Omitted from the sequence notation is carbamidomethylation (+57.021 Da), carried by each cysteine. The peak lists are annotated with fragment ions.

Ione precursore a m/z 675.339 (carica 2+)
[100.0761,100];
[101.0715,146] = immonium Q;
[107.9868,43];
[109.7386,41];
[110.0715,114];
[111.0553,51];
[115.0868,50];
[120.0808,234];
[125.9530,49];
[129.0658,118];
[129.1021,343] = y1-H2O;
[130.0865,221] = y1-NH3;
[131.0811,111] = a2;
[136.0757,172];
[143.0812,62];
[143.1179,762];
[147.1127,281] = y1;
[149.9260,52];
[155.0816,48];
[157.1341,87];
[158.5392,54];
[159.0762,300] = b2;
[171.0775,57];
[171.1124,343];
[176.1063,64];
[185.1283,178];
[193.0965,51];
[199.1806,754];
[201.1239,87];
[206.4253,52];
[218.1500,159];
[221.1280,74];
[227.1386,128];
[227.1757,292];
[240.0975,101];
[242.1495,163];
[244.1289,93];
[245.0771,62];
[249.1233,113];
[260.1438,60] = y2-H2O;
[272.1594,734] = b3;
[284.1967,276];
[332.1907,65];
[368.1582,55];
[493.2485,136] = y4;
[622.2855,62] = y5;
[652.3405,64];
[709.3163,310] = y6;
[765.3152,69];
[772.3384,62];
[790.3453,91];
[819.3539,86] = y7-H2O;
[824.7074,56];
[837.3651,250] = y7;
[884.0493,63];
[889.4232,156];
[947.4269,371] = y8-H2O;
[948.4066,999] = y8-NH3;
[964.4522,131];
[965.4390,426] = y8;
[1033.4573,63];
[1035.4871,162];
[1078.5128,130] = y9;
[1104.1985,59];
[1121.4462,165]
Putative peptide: SALLQQSESQMK, 99%
Chemical formula: C55H96N16O21S
Intensity explained: 44%
Bond coverage: 8 of 11
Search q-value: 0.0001
Protein's organism: Danio rerio
Measured neutral mass: 1348.663 Da
Order not shown by the fragments: S1-A2, S9-M11

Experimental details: In terms of species, the sample is from Danio rerio. Recorded for this sample: material: larval heads. Protease: trypsin. The data come from Q Exactive. Note that fragments of known charge are reported as if singly charged.